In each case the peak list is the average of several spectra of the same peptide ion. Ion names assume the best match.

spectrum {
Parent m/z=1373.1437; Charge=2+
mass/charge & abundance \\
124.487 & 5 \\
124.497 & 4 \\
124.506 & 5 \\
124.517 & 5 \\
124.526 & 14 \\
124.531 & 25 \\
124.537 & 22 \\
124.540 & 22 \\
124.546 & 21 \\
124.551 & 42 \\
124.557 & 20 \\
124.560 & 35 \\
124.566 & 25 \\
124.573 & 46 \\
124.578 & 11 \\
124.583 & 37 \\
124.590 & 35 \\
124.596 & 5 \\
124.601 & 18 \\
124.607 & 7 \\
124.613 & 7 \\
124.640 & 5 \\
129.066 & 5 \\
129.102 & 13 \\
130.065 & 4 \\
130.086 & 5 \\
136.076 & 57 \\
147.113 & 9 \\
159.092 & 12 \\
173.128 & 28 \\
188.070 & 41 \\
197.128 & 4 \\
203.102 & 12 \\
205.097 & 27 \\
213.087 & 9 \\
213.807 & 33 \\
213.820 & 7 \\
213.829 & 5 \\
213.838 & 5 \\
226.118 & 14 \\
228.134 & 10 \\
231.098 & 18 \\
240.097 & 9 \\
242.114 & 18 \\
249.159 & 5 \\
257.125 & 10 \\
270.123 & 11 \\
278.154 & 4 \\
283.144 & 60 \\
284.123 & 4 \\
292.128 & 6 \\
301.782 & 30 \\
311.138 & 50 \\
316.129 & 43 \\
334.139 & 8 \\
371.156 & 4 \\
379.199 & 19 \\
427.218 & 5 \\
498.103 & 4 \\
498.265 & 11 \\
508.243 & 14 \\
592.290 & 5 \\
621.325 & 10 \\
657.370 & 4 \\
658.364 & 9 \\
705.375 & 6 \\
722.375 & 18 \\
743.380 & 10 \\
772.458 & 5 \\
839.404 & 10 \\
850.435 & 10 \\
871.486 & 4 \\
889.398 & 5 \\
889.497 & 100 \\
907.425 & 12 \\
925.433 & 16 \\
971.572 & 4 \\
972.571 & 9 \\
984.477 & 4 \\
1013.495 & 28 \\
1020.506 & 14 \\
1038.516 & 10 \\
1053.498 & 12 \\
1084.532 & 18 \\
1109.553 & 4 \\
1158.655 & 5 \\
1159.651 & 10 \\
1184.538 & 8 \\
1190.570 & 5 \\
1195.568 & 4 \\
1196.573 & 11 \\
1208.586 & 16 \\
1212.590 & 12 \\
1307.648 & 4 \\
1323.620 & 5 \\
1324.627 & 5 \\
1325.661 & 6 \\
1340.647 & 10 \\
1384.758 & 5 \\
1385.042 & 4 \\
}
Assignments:
147.113 → y1 +K
278.154 → y2 +M
379.199 → y3 +T
508.243 → y4 +E
621.325 → y5 +L
722.375 → y6 +T
850.435 → y7 +Q
1013.495 → y8 +Y
1084.532 → y9 +A
1212.590 → y10 +Q
1340.647 → y11 +Q
129.102 → y1-H2O
130.086 → y1-NH3
1195.568 → y10-NH3
1323.620 → y11-NH3
907.425 → b9-H3PO4
1020.506 → b10-H3PO4
1208.586 → b12-H3PO4
1307.648 → b13-H3PO4
136.076 → imm Y
1324.627 → y11-NH3 iso1
Suggested sequence: S[+79.9663]LSQEHGVSISTVQQAYQTLETMK [70%]; else SLSQEHGVSIST[+79.9663]VQQAYQTLETMK [20%]; else SLSQEHGVSIS[+79.9663]TVQQAYQTLETMK [10%]

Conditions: Sample: Escherichia coli. Spectra were acquired by HCD fragmentation.